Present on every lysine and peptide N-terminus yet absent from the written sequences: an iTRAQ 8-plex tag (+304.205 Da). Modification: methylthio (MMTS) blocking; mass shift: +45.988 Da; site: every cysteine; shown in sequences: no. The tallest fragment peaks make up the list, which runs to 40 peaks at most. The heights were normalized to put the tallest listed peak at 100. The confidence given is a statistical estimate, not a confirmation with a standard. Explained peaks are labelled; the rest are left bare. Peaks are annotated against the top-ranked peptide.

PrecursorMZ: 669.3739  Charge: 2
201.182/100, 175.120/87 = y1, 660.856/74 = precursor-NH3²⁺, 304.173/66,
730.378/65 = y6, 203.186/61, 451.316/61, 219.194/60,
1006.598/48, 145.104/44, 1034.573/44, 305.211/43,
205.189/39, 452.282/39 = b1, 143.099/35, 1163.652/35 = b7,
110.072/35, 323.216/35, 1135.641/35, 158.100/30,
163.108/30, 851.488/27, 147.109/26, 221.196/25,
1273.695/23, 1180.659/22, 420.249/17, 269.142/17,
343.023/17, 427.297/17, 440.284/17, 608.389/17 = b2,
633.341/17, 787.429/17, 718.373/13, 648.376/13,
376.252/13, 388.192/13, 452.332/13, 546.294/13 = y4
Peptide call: FRPSLEER (prob. 95%)
Formula: C52[13C]7H96N17[15N]O17; Mass error: -5.5 ppm; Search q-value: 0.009; Neutral mass: 1336.733 Da; Order taken from the database: P3-S4, L5-E7

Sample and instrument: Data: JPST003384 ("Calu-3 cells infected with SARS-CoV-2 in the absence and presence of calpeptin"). The sample analysed here came from Homo sapiens. Peptides were produced with trypsin as the protease. Measurements were performed with TripleTOF 5600 as the instrument.